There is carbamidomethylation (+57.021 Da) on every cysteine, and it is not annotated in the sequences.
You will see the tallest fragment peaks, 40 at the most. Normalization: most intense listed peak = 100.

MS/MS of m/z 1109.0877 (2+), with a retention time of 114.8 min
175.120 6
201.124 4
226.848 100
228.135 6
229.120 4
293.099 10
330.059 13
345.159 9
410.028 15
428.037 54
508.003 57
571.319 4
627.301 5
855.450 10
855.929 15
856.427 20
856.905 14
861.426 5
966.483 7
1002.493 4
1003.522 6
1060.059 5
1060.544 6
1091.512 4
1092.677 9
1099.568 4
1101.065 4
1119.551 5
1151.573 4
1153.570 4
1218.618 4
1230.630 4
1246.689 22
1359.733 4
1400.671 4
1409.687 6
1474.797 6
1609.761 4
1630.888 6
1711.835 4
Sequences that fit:
#1 MVNLEGVDIPLGMISQYLPK: tentative, 50%
Neutral mass: 2216.161 Da
Peaks accounted for:
b3: 345.159
y11: 1246.689
y13: 1474.797
y15: 1630.888

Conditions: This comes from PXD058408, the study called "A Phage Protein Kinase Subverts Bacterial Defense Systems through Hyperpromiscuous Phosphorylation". Organism of origin: Escherichia coli. Sample details: material: cells. enzyme=trypsin. The data were collected using HCD fragmentation.